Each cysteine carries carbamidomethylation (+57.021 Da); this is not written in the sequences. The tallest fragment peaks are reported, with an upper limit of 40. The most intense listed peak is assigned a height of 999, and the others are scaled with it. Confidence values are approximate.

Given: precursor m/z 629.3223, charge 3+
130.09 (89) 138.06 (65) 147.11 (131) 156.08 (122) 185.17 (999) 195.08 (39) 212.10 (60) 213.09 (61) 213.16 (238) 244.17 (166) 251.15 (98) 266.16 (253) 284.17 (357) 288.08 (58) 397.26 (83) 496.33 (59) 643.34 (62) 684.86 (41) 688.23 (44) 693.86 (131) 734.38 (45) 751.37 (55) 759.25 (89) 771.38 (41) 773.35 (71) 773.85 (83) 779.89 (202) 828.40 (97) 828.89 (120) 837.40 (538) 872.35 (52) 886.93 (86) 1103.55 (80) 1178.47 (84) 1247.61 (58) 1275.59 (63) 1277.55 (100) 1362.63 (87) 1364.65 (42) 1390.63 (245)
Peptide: LVN(deam)GDTSCSGRLEVLHK, probability 0.99
PTMs: deamidation on N3
Chemical formula: C78H132N24O28S
Calculated mass: 1884.9364 Da
Backbone bonds with an ion: 10 of 16
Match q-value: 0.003
Species: Bos taurus
Observed mass: 1884.945 Da
Residues the ladder does not order: S7-E13
Peak assignments: {"130.09": "y1-NH3", "147.11": "y1", "185.17": "a2", "213.16": "b2", "251.15": "int(LH)", "266.16": "y2-H2O", "284.17": "y2", "288.08": "int(N(deam)GD)", "397.26": "y3", "496.33": "y4", "643.34": "y11(2+)", "684.86": "y12-H2O(2+)", "693.86": "y12(2+)", "751.37": "y13(2+)", "771.38": "y14-NH3(2+)", "779.89": "y14(2+)", "828.40": "y15-H2O(2+)", "828.89": "y15-NH3(2+)", "837.40": "y15(2+)", "886.93": "y16(2+)", "1362.63": "a13", "1390.63": "b13"}

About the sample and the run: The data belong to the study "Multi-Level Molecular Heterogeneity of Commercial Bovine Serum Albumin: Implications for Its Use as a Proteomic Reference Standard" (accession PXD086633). The sample comes from Bos taurus. Proteolysis: trypsin. Setup: Q Exactive, HCD.